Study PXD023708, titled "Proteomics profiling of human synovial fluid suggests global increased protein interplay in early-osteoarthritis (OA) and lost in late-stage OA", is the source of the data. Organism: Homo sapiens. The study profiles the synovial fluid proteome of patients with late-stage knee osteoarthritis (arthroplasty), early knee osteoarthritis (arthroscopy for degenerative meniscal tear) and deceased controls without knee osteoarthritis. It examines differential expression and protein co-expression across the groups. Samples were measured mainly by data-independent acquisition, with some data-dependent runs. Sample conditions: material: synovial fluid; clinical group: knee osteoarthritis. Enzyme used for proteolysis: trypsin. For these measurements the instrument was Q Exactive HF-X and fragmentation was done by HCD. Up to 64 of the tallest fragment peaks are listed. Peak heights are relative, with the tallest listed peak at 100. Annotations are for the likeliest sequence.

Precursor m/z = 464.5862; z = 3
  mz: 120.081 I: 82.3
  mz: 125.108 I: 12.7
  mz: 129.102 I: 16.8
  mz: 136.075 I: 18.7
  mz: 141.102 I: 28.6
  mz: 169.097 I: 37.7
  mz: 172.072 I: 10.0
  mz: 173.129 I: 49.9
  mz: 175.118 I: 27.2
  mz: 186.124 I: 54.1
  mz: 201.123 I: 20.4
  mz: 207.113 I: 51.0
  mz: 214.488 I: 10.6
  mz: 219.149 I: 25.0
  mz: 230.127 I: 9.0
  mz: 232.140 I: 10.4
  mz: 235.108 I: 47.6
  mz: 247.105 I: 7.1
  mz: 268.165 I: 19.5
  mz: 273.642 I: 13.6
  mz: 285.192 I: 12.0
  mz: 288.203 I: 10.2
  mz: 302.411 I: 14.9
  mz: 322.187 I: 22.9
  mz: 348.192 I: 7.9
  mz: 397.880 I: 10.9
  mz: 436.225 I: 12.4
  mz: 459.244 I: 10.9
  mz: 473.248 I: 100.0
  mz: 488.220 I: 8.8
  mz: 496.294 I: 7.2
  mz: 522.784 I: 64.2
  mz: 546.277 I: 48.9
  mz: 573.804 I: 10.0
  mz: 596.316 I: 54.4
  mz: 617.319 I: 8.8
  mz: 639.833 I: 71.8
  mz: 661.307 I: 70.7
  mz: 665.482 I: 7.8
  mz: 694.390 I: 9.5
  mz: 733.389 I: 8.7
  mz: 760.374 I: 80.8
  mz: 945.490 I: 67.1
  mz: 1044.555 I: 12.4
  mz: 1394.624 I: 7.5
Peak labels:
175.118 y1 +R
322.187 y2 +F
459.244 y3 +H
230.127 y3²⁺
546.277 y4 +S
273.642 y4²⁺
661.307 y5 +D
760.374 y6 +V
945.490 y7 +K(+57.02)
473.248 y7²⁺
1044.555 y8 +V
522.784 y8²⁺
596.316 y9²⁺ +F
397.880 y9³⁺
639.833 y10²⁺ +S
201.123 b2 +LS
348.192 b3 +F
173.129 a2
207.113 int(SF-CO)
235.108 int(SF)
285.192 int(VK(+57.02))
120.081 immonium F
Assignment: LSFVK(+57.02)VDSHFR
ID confidence: good, 90%
Could also be: none found
PTMs: carbamidomethylation on K5
Chemical formula: C64H98N18O17
Precursor error: +0.7 ppm
Protein: Alpha-2-macroglobulin (A2M, P01023)
Position in protein: 350-360
Observed mass: 1390.737 Da